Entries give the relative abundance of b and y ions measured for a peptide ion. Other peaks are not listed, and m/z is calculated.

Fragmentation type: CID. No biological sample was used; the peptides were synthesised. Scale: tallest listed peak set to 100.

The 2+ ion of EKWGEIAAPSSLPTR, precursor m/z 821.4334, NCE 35
258.145	2	b2
276.167	1	y2
373.219	12	y3
379.214	1	y7^2
407.708	1	b7^2
414.732	1	y8^2
443.227	1	b8^2
444.224	7	b3
450.251	1	y9^2
486.303	6	y4
491.753	1	b9^2
501.246	2	b4
535.269	1	b10^2
571.314	1	y11^2
573.336	3	y5
630.288	5	b5
635.327	1	b12^2
660.367	2	y6
692.865	4	y13^2
734.378	1	b14^2
743.372	10	b6
757.420	100	y7
814.409	3	b7
828.457	37	y8
885.446	22	b8
899.495	61	y9
982.499	1	b9
1012.579	31	y10
1069.531	1	b10
1141.621	8	y11
1156.563	1	b11
1198.643	23	y12
1269.647	7	b12
1366.700	1	b13
1384.722	21	y13
1467.748	1	b14

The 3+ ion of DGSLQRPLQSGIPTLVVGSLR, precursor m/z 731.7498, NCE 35
260.088	1	b3
266.166	1	y5^2
288.203	1	y2
372.242	1	y7^2
373.172	1	b4
375.235	4	y3
432.257	11	y4
434.238	1	b8^2
471.293	42	y9^2
498.267	4	b9^2
501.230	1	b5
527.835	3	y10^2
531.325	11	y5
541.783	2	b10^2
556.345	1	y11^2
570.294	21	b11^2
599.861	3	y12^2
626.836	100	b12^2
630.393	12	y6
657.331	3	b6
675.362	5	b13^2
720.433	8	y14^2
743.477	5	y7
768.959	3	y15^2
782.428	9	b15^2
844.525	3	y8
847.010	2	y16^2
867.468	1	b8
881.497	17	b17^2
910.007	13	b18^2
911.039	7	y17^2
941.578	77	y9
953.523	2	b19^2
967.581	1	y18^2
995.527	1	b9
1010.065	2	b20^2
1054.662	2	y10
1082.559	1	b10
1111.683	1	y11
1139.580	4	b11
1198.715	1	y12
1252.664	22	b12
1326.774	1	y13

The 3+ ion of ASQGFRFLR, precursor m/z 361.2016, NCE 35
159.076	13	b2
175.119	3	y1
218.139	1	y3^2
287.135	1	b3
288.203	1	y2
296.190	1	y4^2
324.167	1	b6^2
344.156	3	b4
369.724	2	y5^2
397.701	1	b7^2
398.235	42	y6^2
435.271	15	y3
454.243	14	b8^2
462.264	100	y7^2
491.225	1	b5
505.780	33	y8^2
591.373	1	y4
647.326	1	b6
794.394	1	b7
795.462	1	y6

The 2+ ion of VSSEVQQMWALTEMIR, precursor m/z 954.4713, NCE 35
288.203	3	y2
403.182	7	b4
419.243	20	y3
502.251	10	b5
510.271	2	y8^2
548.286	36	y4
630.309	10	b6
649.334	93	y5
703.850	6	y11^2
753.384	2	y12^2
758.368	20	b7
762.418	68	y6
817.905	6	y13^2
833.455	100	y7
861.421	23	y14^2
889.408	47	b8
1019.534	100	y8
1075.488	29	b9
1146.525	25	b10
1150.575	59	y9
1259.609	41	b11
1278.633	46	y10
1360.657	11	b12
1406.692	50	y11
1489.699	7	b13
1505.760	8	y12
1620.740	3	b14
1634.803	1	y13
1721.835	1	y14
1733.824	12	b15

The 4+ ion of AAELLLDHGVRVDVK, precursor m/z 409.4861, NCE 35
143.081	8	b2
147.113	1	y1
239.154	1	y6^3
246.181	19	y2
258.161	1	y7^3
272.124	2	b3
303.847	2	y8^3
308.692	1	y5^2
342.189	2	y9^3
358.227	1	y6^2
361.208	1	y3
379.884	6	y10^3
385.208	2	b4
386.737	1	y7^2
417.579	7	y11^3
425.579	1	b12^3
432.235	1	b8^2
455.267	26	y8^2
455.273	26	y12^3
460.745	1	b9^2
463.921	11	b13^3
498.288	100	y13^3
498.292	100	b5
510.280	1	b10^2
512.780	2	y9^2
521.967	26	y14^3
569.322	3	y10^2
588.330	1	b11^2
611.376	1	b6
625.864	7	y11^2
682.406	1	y12^2
695.378	1	b13^2
715.446	1	y6
726.403	1	b7
772.468	1	y7

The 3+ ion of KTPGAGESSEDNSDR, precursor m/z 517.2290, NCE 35
164.105	1	b3^2
175.119	7	y1
189.093	1	y3^2
228.134	1	b5^2
230.150	17	b2
246.114	4	y4^2
290.146	10	y2
303.628	6	y5^2
321.166	6	b7^2
327.203	2	b3
364.682	31	b8^2
368.149	9	y6^2
377.178	25	y3
384.224	4	b4
408.198	12	b9^2
411.665	27	y7^2
455.181	55	y8^2
455.261	55	b5
472.720	60	b10^2
491.221	39	y4
512.283	1	b6
530.233	18	b11^2
548.213	11	y10^2
583.731	3	y11^2
587.255	9	b12^2
606.248	83	y5
612.242	8	y12^2
630.771	9	b13^2
641.325	30	b7
660.769	100	y13^2
688.284	13	b14^2
711.292	8	y14^2
728.357	17	b8
735.290	31	y6
815.389	10	b9
822.322	12	y7
909.354	8	y8
944.432	2	b10
1059.459	2	b11
1173.502	1	b12

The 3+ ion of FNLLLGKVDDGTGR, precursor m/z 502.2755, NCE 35
167.098	1	y3^2
175.119	1	y1
232.140	1	y2
253.122	1	y5^2
262.119	29	b2
310.635	2	y6^2
333.188	2	y3
360.170	2	y7^2
375.203	24	b3
390.210	13	y4
393.747	1	b7^2
424.217	7	y8^2
443.281	16	b8^2
452.728	60	y9^2
488.287	15	b4
505.237	1	y5
509.270	66	y10^2
558.308	4	b10^2
565.812	88	y11^2
586.819	1	b11^2
601.371	13	b5
620.263	11	y6
622.354	100	y12^2
637.343	1	b12^2
658.392	1	b6
665.854	1	b13^2
679.375	13	y13^2
719.332	5	y7
786.487	2	b7
885.556	2	b8
904.448	1	y9
1000.583	1	b9

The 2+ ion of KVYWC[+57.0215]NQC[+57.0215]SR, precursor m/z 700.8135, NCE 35
228.171	5	b2
262.151	5	y2
369.176	2	b5^2
391.234	9	b3
412.661	2	y6^2
422.182	12	y3
426.197	2	b6^2
490.226	2	b7^2
505.700	8	y7^2
550.240	15	y4
570.242	5	b8^2
577.313	15	b4
587.232	18	y8^2
613.758	3	b9^2
636.766	20	y9^2
664.283	42	y5
737.344	8	b5
824.314	68	y6
851.387	3	b6
979.445	3	b7
1010.393	70	y7
1139.476	4	b8
1173.456	100	y8
1226.508	5	b9
1272.525	32	y9

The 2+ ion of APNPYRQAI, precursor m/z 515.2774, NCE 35
169.097	4	b2
203.139	2	y2
244.153	1	y4^2
283.140	8	b3
325.685	1	y5^2
331.198	2	y3
350.182	1	b6^2
374.211	22	y6^2
380.193	1	b4
414.212	19	b7^2
431.233	46	y7^2
449.730	63	b8^2
479.759	73	y8^2
487.299	9	y4
543.256	2	b5
650.362	9	y5
699.357	6	b6
747.415	100	y6
827.416	4	b7
861.458	28	y7
898.453	7	b8
958.510	1	y8

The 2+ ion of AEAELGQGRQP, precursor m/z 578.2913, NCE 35
201.087	7	b2
244.129	4	y2
272.124	5	b3
293.159	1	y5^2
378.212	1	y7^2
400.230	7	y3
401.167	11	b4
442.733	2	y8^2
457.252	34	y4
478.251	19	y9^2
514.251	21	b5
520.760	100	b10^2
542.773	3	y10^2
571.272	4	b6
585.310	3	y5
642.332	45	y6
699.331	15	b7
755.416	18	y7
756.352	9	b8
884.458	3	y8
912.453	24	b9
955.496	4	y9
1040.512	36	b10

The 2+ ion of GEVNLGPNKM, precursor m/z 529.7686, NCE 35
150.058	2	y1
187.071	13	b2
278.153	12	y2
286.140	16	b3
330.181	1	y6^2
387.202	2	y7^2
392.196	6	y3
400.183	13	b4
436.737	81	y8^2
455.243	22	b9^2
489.249	51	y4
501.258	27	y9^2
513.267	72	b5
546.270	100	y5
570.288	17	b6
659.354	25	y6
667.341	3	b7
773.397	43	y7
781.384	11	b8
872.466	22	y8
909.479	30	b9
1001.508	1	y9

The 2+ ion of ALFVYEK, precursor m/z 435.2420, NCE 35
147.113	1	y1
185.128	27	b2
276.155	1	y2
332.197	7	b3
343.181	8	y5^2
399.723	2	y6^2
439.219	1	y3
538.287	13	y4
594.329	1	b5
685.356	100	y5
723.371	2	b6
798.440	1	y6